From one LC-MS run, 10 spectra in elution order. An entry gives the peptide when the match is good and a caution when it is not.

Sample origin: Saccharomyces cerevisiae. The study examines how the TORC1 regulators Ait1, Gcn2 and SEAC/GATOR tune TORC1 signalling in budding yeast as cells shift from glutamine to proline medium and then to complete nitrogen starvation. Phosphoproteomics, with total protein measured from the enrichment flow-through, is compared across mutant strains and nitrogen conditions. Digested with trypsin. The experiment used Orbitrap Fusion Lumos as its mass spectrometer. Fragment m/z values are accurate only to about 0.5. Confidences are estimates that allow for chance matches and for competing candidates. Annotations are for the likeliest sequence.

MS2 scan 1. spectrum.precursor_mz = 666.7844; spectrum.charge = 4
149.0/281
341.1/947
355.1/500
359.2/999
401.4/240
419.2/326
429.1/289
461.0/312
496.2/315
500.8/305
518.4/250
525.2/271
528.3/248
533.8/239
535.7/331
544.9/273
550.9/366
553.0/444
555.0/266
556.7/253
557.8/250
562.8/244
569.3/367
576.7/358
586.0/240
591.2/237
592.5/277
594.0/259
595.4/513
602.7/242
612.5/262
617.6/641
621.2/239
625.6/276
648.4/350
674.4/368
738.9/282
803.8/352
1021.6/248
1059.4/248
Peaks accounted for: y(4) (419.2); y(7) +GPT (674.4); y(11) (1059.4); b(6)^2 (359.2); b(13)^2 (738.9); b(15)^3 +EV (569.3); y(12)-H2O^2 (586.0); y(6) or b(11)^2 (617.6)
Proposed sequence: RKSDDDDDGNDNEEVGNDGPTANSK 0.90
Mass error: +10.1 ppm | Matched intensity: 25% | Observed mass: 2663.108 Da | Order not shown by the fragments: R1-D6, D7-E13, G16-D18, G19-T21, A22-K25

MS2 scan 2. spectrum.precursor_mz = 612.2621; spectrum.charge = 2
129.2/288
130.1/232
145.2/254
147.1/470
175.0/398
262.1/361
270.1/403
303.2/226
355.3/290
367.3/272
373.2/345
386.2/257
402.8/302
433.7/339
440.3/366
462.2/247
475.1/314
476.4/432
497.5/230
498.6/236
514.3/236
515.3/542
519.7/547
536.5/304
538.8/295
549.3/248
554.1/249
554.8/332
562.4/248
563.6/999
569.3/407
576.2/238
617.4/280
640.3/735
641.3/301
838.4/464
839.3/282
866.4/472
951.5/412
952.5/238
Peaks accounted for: y(2) +QR (303.2); y(3) +H (440.3); y(4) +E (569.3); y(5) +A (640.3); y(7)-H3PO4 (838.4); y(9)-H3PO4^2 (519.7); b(3)-H2O (270.1); a(2) (147.1); y(1) or b(2) (175.0); b(9)-H3PO4^2 or y(8)-H3PO4^2 (476.4); y(8)-H3PO4 or b(9)-H3PO4 (951.5); p-H3PO4^2 (563.6); y(5) M+1 (641.3); y(7)-H3PO4 M+1 (839.3)
Proposed sequence: SSIS[+79.9663]EAEHQR 0.85; SS[+79.9663]ISEAEHQR 0.10
Mass error: +9.6 ppm | Matched intensity: 46% | Observed mass: 1222.510 Da | Order not shown by the fragments: S1-E5, Q9-R10

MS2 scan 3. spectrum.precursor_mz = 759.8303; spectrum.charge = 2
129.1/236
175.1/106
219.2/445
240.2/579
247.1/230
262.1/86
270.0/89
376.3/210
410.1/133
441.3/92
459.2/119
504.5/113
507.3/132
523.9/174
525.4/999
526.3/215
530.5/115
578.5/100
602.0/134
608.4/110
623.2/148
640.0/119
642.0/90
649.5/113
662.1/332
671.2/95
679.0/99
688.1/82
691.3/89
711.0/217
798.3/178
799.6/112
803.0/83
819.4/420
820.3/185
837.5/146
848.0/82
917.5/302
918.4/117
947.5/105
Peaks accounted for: y(1) +R (175.1); y(2) +S (262.1); y(5) +PPS[+79.9663] (623.2); b(2) +FV (247.1); b(3) +E (376.3); b(4) +K (504.5); y(5)-H3PO4 (525.4); y(8)-H3PO4 (917.5); a(2) (219.2); p-H3PO4^2 (711.0)
Proposed sequence: FVEKPNT[+79.9663]PPS[+79.9663]SR 0.80; FVEKPNT[+79.9663]PPSS[+79.9663]R 0.20
Observed mass: 1517.646 Da

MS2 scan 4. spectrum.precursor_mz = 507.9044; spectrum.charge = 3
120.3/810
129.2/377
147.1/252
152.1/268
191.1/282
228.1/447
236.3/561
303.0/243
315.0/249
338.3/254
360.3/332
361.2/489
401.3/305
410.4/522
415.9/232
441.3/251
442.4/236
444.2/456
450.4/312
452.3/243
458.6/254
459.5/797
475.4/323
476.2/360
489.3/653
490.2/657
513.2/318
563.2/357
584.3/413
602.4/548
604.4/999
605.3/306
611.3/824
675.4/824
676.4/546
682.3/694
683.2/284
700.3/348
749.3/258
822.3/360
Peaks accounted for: y(1) +K (147.1); y(2)^2 +R (152.1); y(3) +G (360.3); y(4) +E (489.3); y(5) +D (604.4); y(5)^2 (303.0); y(6) +A (675.4); y(6)^2 (338.3); y(7) +F (822.3); b(2) +RA (228.1); b(5)^2 +S[+79.9663]FS (315.0); b(6) +A (700.3); b(4)-H3PO4 (444.2); b(5)-H2O (611.3); b(6)-H3PO4 (602.4); b(7)-H3PO4 (749.3); a(1) or y(1)-H2O (129.2); b(12)^3 or b(8)^2 (459.5); p-H3PO4^3 (475.4); F immonium (120.3); y(5) M+1 (605.3)
Proposed sequence: RAS[+79.9663]FSAFADEGRK 0.90; RASFS[+79.9663]AFADEGRK 0.05
Mass error: +9.2 ppm | Matched intensity: 58% | Observed mass: 1520.691 Da | Order not shown by the fragments: R1-A2, S3-S5

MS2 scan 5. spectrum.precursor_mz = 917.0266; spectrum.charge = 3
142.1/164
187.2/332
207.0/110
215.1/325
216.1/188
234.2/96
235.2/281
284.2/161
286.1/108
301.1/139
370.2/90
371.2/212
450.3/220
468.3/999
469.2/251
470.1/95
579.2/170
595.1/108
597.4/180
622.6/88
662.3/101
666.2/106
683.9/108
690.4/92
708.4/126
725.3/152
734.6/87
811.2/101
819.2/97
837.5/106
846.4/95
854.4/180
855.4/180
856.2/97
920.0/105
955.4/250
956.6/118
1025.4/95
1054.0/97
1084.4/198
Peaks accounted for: y(2) +SK (234.2); y(3) +H (371.2); y(4) +P (468.3); y(5) +E (597.4); y(6) +Q (725.3); y(7) +E (854.4); y(8) +T (955.4); y(9) +E (1084.4); b(2) +IT (215.1); y(4)-H2O (450.3); y(18)-H3PO4^2 (1025.4); b(3)-H2O (284.2); b(13)-H3PO4^2 (662.3); a(2) (187.2); y(5)-H2O or b(12)-H3PO4^2 (579.2); y(8) M+1 (956.6)
Proposed sequence: ITSQGDLEADGS[+79.9663]S[+79.9663]DEETEQEPHSK 0.70; ITS[+79.9663]QGDLEADGS[+79.9663]SDEETEQEPHSK 0.10; ITS[+79.9663]QGDLEADGSS[+79.9663]DEETEQEPHSK 0.05
Observed mass: 2748.058 Da

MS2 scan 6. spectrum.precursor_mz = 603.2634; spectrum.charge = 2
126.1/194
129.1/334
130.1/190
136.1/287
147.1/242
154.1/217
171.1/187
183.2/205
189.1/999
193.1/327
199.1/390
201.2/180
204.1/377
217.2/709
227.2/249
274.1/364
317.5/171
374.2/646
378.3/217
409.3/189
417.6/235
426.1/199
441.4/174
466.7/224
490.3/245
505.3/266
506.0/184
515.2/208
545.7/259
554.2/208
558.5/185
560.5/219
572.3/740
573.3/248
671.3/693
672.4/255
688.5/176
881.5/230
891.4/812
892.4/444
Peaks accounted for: y(1) +K (147.1); y(2) +G (204.1); y(4) +GL (374.2); y(8)^2 (466.7); b(2) +SE (217.2); b(3) +G (274.1); y(1)-H2O (129.1); y(6)-H3PO4 (572.3); y(7)-H3PO4 (671.3); y(9)-H3PO4 (891.4); b(2)-H2O (199.1); a(2) (189.1); p-H3PO4^2 (554.2); Y immonium (136.1); y(6)-H3PO4 M+1 (573.3); y(7)-H3PO4 M+1 (672.4); y(9)-H3PO4 M+1 (892.4)
Proposed sequence: SEGYVT[+79.9663]DGLGK 0.99
Mass error: +9.1 ppm | Matched intensity: 62% | Observed mass: 1204.512 Da | Order not shown by the fragments: S1-E2, Y4-D7, G8-L9

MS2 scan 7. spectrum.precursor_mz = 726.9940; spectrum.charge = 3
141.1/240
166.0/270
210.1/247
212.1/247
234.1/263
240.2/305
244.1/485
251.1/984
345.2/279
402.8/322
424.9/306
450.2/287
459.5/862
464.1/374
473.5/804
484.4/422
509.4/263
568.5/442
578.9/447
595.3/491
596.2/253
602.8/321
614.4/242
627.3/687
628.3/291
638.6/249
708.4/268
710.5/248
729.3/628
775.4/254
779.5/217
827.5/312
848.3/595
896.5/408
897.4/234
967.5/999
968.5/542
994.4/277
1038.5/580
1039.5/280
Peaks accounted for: y(4) (464.1); y(5) +Y (627.3); y(7) +VT (827.5); y(8) +S[+79.9663] (994.4); b(2) +IH (251.1); b(5) +SEQ (595.3); b(6) +L (708.4); b(7) +A (779.5); y(3)-H2O (345.2); y(6)-H2O (710.5); y(8)-H3PO4 (896.5); y(9)-H3PO4^2 (484.4); b(8)-H3PO4^2 (424.9); b(4)^2 or b(2)-NH3 (234.1); b(9)-H3PO4^2 or b(8)^2 (473.5); y(10)^2 or y(11)-H3PO4^2 (568.5); b(5) M+1 (596.2); y(5) M+1 (628.3); y(8)-H3PO4 M+1 (897.4)
Proposed sequence: IHSEQLAS[+79.9663]PAAS[+79.9663]VTYTTSR 0.60; IHSEQLAS[+79.9663]PAASVT[+79.9663]YTTSR 0.35
Observed mass: 2177.960 Da

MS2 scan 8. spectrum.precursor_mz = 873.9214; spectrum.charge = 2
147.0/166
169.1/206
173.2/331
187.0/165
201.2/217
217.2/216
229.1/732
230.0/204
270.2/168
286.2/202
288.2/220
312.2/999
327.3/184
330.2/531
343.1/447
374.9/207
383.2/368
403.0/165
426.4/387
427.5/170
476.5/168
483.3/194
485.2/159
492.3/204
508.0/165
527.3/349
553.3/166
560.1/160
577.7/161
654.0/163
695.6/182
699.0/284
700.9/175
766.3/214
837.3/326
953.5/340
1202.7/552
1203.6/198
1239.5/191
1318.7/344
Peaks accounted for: y(1) +K (147.0); y(3) +PV (343.1); y(9) (953.5); y(12) +SDY (1318.7); b(2) +LD (229.1); b(3) +T (330.2); y(4)-H3PO4 (426.4); y(5)-H3PO4 (527.3); b(3)-H2O (312.2); a(2) (201.2); a(7) (766.3)
Proposed sequence: LDTVSDYAASVTT[+79.9663]PVK 0.90; LDTVSDYAASVT[+79.9663]TPVK 0.05
Mass error: +9.0 ppm | Matched intensity: 43% | Observed mass: 1745.828 Da | Order not shown by the fragments: L1-D2, S5-Y7, A8-T13, P14-V15

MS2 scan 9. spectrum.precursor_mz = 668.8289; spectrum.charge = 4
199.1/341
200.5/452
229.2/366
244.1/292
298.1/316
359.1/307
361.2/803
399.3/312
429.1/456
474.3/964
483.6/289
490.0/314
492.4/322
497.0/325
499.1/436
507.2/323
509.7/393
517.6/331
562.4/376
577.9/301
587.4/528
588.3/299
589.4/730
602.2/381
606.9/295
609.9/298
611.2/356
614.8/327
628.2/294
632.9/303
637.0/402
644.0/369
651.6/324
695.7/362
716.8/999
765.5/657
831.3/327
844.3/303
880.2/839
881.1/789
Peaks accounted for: y(3) +GER (361.2); y(4) +I (474.3); y(5) +I (587.4); b(8)^2 (483.6); b(14)^2 (844.3); b(15)^2 +A (880.2); y(22)^3 or b(15)-H3PO4^2 (831.3)
Proposed sequence: T[+79.9663]QNIVTDNRHDSPEAVVEIIGER 0.60; TQNIVTDNRHDS[+79.9663]PEAVVEIIGER 0.20; TQNIVT[+79.9663]DNRHDSPEAVVEIIGER 0.05
Observed mass: 2671.286 Da

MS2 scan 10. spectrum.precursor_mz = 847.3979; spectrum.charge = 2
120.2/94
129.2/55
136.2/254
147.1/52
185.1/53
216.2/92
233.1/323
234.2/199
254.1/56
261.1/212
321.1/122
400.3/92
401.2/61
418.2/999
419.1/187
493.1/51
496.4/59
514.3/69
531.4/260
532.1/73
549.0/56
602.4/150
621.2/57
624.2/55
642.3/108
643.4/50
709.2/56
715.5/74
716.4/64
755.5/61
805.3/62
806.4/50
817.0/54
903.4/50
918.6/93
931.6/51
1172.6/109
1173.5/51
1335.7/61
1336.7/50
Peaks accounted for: y(1) +K (147.1); y(2) +S (234.2); y(3) +S (321.1); y(4) +P (418.2); y(5) +L (531.4); y(6) +A (602.4); y(7) +L (715.5); y(9) +SE (931.6); b(2) +FL (261.1); y(1)-H2O (129.2); y(2)-H2O (216.2); y(4)-H2O (400.3); y(5)-NH3 (514.3); y(12)-H3PO4 (1172.6); y(13)-H3PO4 (1335.7); a(2) (233.1); Y immonium (136.2); y(4) M+1 (419.1); y(12)-H3PO4 M+1 (1173.5); y(13)-H3PO4 M+1 (1336.7)
Proposed sequence: FLYGS[+79.9663]DSELALPSSK 0.85; FLYGSDS[+79.9663]ELALPSSK 0.05
Mass error: +9.7 ppm | Matched intensity: 73% | Observed mass: 1692.781 Da | Order not shown by the fragments: F1-L2, Y3-D6, S7-E8